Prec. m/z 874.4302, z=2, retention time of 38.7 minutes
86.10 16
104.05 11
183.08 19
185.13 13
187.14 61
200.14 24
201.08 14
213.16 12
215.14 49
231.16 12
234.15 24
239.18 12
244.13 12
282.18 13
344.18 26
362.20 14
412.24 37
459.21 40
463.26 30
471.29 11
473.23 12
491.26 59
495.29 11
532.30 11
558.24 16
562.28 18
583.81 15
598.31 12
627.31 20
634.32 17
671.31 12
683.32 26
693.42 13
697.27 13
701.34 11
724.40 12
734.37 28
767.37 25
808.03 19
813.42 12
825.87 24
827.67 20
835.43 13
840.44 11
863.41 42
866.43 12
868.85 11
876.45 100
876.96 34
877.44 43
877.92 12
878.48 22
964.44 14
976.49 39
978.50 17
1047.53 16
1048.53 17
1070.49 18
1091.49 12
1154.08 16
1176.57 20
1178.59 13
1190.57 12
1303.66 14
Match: TIEDLEAIETAAEQSK - secure, 99%
Modifications: none
Explained intensity: 35%
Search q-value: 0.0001
From protein: Nitrite reductase [NAD(P)H] large subunit (nirB, G4SVJ2)
Residues: 132-147
Species: Methylotuvimicrobium alcaliphilum
Measured neutral mass: 1746.846 Da
Order not fixed by the main ion series: T1-I2, T10-A11, A12-E13, S15-K16
Interpreted peaks:
- 187.14: a2
- 215.14: b2
- 863.41: y8
- 459.21: b4
- 976.49: y9
- 734.37: y7
- 344.18: b3
- 683.32: b6-H2O
- 767.37: y14++
- 234.15: y2
- 1176.57: y11
- 562.28: y5
- 1048.53: y10 M+1
- 86.10: L/I immonium
- 1047.53: y10
- 362.20: y3
- 473.23: y4-H2O
- 701.34: b6

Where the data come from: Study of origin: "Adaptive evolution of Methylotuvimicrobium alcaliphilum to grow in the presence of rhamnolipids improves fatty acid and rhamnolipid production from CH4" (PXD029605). organism=Methylotuvimicrobium alcaliphilum 20Z. The study asks how a Methylotuvimicrobium alcaliphilum strain adapted by laboratory evolution to tolerate rhamnolipids differs from its parent when grown on methane without rhamnolipids. The wild-type and adapted (DASS) strains were grown in triplicate in Pi medium under methane–air, and cells were harvested at 24 and 48 h for whole-proteome analysis. Proteomic results were combined with metabolite and fatty acid measurements. Sample conditions: material: cells; medium: Pi medium with methane. Proteolysis was carried out with trypsin. Instrument | 6550 iFunnel Q-TOF LC/MS.